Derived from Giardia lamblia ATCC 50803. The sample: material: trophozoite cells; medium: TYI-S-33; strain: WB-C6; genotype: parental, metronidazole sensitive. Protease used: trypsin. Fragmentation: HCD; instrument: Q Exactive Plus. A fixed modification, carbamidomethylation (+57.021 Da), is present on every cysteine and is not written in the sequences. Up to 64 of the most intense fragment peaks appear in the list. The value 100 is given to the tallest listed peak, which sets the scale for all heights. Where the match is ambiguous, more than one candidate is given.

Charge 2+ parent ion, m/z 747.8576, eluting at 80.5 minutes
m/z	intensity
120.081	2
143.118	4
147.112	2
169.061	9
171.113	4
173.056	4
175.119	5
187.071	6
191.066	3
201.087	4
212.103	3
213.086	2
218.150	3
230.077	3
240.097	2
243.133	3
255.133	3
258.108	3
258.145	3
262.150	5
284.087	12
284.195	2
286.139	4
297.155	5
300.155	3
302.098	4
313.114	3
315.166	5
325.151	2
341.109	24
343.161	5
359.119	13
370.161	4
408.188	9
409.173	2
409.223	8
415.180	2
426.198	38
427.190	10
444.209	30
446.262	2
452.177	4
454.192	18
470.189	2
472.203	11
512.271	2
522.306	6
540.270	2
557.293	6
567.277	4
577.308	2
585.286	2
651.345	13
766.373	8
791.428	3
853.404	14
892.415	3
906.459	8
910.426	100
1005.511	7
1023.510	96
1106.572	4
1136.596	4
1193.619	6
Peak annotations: 175.119 y1 +R | 262.150 y2 +S | 409.223 y3 +F | 522.306 y4 +I | 651.345 y5 +E | 766.373 y6 +D | 853.404 y7 +S | 910.426 y8 +G | 1023.510 y9 +L | 1136.596 y10 +I | 1193.619 y11 +G | 187.071 b2 +EG | 302.098 b3 +D | 359.119 b4 +G | 472.203 b5 +I | 585.286 b6 +L | 892.415 y8-H2O | 169.061 b2-H2O | 284.087 b3-H2O | 341.109 b4-H2O | 454.192 b5-H2O | 567.277 b6-H2O | 444.209 a5 | 557.293 a6 | 143.118 internal-GI-CO | 171.113 internal-GI | 173.056 internal-GD | 230.077 internal-GDG | 243.133 internal-EI | 258.145 internal-LGS | 284.195 internal-GIL | 286.139 internal-DGI | 343.161 internal-GDGI | 120.081 immonium F
Shortlist:
#1 EGDGILGSDEIFSR (prob. 99%)
Molecular formula: C63H99N17O25; Observed mass: 1493.701 Da; Stretches of unproven order: E1-G2
Apparently also in the isolation window: EGAETVDTLMDIAK (2+), giving 147.112 y1 | 218.150 y2 | 258.108 b3 | 446.262 y4 | 791.428 y7 | 906.459 y8 | 1106.572 y10